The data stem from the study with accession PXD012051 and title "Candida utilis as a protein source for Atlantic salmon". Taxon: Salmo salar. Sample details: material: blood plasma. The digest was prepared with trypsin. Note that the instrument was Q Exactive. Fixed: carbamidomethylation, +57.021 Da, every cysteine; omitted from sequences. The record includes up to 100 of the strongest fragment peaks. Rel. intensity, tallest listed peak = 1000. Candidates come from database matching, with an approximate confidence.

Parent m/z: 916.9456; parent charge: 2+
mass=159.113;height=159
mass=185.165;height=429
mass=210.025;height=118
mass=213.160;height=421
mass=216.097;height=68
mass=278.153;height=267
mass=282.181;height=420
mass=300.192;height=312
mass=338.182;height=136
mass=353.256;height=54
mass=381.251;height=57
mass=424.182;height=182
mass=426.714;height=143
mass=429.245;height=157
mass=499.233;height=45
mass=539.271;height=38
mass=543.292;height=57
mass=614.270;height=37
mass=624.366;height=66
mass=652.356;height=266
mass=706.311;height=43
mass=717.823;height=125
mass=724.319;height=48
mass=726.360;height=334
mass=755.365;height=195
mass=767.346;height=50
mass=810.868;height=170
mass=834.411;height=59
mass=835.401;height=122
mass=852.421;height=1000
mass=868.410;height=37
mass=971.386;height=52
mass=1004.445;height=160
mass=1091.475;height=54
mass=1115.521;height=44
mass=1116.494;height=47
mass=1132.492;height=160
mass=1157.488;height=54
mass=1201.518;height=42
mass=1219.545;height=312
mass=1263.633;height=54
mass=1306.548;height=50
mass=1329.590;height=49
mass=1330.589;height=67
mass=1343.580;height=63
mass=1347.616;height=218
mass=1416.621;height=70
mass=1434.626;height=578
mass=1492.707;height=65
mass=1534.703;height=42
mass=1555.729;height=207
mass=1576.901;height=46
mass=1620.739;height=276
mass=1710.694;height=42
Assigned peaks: 185.17 is a2, 213.16 is b2, 216.10 is int SQ, 278.15 is y2, 282.18 is b3-H2O, 300.19 is b3, 381.25 is b4-H2O, 717.82 is y11 2+, 726.36 is y5, 767.35 is y12 2+, 810.87 is y13 2+, 1004.45 is y7, 1132.49 is y8, 1201.52 is y9-H2O, 1219.55 is y9, 1263.63 is b11, 1329.59 is y10-H2O, 1330.59 is y10-NH3, 1347.62 is y10, 1416.62 is y11-H2O, 1434.63 is y11, 1555.73 is b13, 1620.74 is y13
Leading candidate: VLSVSQSQYDRYEMK (0.99)
Molecular formula: C79H125N21O27S | Calculated monoisotopic mass: 1831.8774 Da | Bonds covered: 10 of 14 | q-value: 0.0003 | Organism: Salmo salar | Observed mass: 1831.877 Da